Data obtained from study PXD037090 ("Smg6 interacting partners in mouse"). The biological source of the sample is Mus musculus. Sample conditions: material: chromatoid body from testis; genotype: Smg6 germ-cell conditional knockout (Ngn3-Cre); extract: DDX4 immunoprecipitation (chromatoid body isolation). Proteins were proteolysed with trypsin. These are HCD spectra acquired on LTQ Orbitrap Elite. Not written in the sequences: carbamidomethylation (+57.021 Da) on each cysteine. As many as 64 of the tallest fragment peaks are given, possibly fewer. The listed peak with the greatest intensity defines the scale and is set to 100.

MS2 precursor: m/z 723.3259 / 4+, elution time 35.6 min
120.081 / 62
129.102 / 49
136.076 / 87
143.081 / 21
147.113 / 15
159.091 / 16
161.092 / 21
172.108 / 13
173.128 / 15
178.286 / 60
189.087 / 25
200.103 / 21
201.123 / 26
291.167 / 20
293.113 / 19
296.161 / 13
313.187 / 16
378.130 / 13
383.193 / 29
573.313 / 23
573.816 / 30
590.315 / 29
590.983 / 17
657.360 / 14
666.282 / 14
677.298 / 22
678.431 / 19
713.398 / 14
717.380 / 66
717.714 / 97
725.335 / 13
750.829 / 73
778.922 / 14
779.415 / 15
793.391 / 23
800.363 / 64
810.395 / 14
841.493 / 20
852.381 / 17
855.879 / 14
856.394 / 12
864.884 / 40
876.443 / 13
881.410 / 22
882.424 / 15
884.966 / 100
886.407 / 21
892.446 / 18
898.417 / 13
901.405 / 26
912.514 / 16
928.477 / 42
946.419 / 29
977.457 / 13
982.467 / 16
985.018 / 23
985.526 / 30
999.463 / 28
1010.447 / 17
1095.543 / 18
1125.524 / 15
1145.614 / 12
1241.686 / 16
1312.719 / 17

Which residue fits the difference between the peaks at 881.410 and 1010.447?
It works out to 129.037, which fits glutamate (E) (residue mass 129.043).

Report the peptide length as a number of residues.
Its length is 24 residues.

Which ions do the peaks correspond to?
[(147.113, "y1 +K"), (291.167, "y3 +SG"), (666.282, "y6 +MED"), (881.410, "y8 +SK"), (1010.447, "y9 +E"), (677.298, "y12++ +DDL"), (750.829, "y13++ +F"), (800.363, "y14++ +V"), (864.884, "y15++ +E"), (946.419, "y16++ +Y"), (852.381, "y21+++"), (901.405, "y22+++ +F"), (189.087, "b2 +ST"), (999.463, "b8"), (129.102, "y1-H2O"), (855.879, "y15-H2O++"), (161.092, "a2"), (378.130, "internal FDD"), (120.081, "F immonium"), (136.076, "Y immonium")]

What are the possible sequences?
STFFKDCLYEVFDDLESKMEDSGK, probability 99%

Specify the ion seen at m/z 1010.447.
Identity of m/z 1010.447: y9 - the last 9 residues (ESKMEDSGK), charge 1+.

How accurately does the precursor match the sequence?
The m/z should be 723.3254 in theory, so the error is +0.7 ppm.